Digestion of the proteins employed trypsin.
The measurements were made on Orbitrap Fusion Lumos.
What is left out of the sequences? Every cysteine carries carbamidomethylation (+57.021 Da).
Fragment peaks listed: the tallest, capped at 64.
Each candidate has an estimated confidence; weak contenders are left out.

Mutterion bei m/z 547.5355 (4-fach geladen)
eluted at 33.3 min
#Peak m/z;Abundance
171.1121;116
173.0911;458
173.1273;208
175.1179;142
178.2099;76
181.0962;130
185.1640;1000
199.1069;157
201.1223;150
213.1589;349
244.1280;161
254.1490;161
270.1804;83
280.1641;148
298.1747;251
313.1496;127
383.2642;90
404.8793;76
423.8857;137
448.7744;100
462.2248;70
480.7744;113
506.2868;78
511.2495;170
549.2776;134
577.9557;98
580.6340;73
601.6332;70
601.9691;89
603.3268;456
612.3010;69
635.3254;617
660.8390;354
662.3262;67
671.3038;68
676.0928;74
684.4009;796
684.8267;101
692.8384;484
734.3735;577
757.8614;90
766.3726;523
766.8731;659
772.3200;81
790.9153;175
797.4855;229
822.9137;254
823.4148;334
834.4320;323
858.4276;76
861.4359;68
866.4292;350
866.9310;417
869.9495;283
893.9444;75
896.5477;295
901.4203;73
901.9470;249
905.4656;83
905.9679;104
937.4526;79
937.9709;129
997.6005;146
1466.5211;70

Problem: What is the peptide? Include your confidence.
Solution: IVTAASLFDGHDAAINIM(+15.99)RR
Confidence: confident

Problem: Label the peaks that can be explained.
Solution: 175.1179 is y1; 185.1640 is a2; 213.1589 is b2; 244.1280 is int(TAA); 404.8793 is y10(3+); 423.8857 is y11(3+); 448.7744 is y8-CH4SO(2+); 462.2248 is y12(3+); 480.7744 is y8(2+); 511.2495 is y13(3+); 577.9557 is y15(3+); 601.6332 is y16(3+); 601.9691 is y16(3+) iso1; 603.3268 is y11-CH4SO(2+); 635.3254 is y11(2+); 660.8390 is y12-CH4SO(2+); 692.8384 is y12(2+); 734.3735 is y13-CH4SO(2+); 757.8614 is y13-NH3(2+); 766.3726 is y13(2+); 766.8731 is y13(2+) iso1; 790.9153 is y14-CH4SO(2+); 822.9137 is y14(2+); 823.4148 is y14(2+) iso1; 834.4320 is y15-CH4SO(2+); 866.4292 is y15(2+); 866.9310 is y15(2+) iso1; 869.9495 is y16-CH4SO(2+); 901.9470 is y16(2+)

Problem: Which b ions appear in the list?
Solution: b2.

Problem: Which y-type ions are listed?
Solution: y1, y8, y10, y11, y12, y13, y14, y15 and y16.